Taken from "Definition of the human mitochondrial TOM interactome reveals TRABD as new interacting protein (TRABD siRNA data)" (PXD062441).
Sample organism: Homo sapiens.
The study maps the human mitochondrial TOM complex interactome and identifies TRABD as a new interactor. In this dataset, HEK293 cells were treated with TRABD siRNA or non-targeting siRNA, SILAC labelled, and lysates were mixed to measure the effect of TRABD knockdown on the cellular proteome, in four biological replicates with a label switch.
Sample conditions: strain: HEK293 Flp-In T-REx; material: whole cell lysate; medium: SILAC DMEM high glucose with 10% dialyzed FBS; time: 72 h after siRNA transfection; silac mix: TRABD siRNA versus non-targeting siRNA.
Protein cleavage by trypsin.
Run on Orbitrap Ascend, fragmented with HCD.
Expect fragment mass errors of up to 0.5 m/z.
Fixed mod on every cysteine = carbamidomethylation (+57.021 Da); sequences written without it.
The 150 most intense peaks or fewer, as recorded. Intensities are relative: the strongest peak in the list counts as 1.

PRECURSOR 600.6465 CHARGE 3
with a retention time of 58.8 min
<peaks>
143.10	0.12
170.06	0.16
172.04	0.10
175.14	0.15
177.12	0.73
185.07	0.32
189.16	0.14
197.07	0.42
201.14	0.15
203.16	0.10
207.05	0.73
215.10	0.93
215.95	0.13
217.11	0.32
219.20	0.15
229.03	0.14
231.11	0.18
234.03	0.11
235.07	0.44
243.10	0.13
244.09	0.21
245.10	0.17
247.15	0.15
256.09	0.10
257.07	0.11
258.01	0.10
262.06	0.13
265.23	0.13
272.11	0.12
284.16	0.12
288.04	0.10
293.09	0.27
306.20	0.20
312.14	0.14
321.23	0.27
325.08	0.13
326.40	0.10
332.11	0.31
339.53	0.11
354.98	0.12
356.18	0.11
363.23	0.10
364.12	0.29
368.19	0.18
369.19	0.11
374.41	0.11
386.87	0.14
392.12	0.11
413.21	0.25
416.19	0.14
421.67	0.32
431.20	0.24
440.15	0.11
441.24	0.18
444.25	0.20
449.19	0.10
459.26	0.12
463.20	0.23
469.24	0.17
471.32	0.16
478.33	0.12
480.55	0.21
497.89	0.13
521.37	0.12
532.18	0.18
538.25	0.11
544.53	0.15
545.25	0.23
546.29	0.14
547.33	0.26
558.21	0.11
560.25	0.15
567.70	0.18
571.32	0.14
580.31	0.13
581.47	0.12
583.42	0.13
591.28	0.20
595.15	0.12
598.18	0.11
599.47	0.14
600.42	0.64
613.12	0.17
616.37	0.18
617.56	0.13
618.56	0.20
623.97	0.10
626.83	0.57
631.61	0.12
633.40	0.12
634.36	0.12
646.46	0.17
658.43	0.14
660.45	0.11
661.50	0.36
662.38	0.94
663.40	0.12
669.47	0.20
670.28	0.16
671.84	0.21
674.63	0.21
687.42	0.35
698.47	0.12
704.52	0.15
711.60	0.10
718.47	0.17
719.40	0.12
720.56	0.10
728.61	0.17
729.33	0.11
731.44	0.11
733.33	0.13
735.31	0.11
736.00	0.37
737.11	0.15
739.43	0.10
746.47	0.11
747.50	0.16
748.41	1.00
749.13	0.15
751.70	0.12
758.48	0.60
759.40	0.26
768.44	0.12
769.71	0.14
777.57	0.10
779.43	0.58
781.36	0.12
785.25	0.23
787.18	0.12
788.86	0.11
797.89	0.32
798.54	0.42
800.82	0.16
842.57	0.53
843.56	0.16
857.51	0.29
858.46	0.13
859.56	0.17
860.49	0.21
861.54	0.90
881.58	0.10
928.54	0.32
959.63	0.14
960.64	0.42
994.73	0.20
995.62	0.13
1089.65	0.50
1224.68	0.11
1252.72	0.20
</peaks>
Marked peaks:
* 185.07 = y1
* 215.10 = a2
* 243.10 = b2
* 321.23 = y2
* 459.26 = b4-H2O
* 547.33 = y4
* 626.83 = y10++
* 661.50 = y5
* 662.38 = y11++
* 731.44 = y6-NH3 or b13-H2O++
* 736.00 = y12++
* 748.41 = y6
* 779.43 = y13++
* 861.54 = y7
* 960.64 = y8
* 1089.65 = y9
* 1252.72 = y10
Best candidate: EISFAYEVLSNPEK(+8.01)R(+10.01) (99%)
PTMs: a heavy SILAC label on K14 and a heavy SILAC label on R15
Monoisotopic mass: 1798.9220 Da
Error: -2.4 ppm
Cleavages seen: 12 of 14
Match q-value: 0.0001
Protein: DnaJ homolog subfamily A member 2 (DNAJA2, O60884)
Position in protein: 49-63
Precursor neutral mass: 1798.918 Da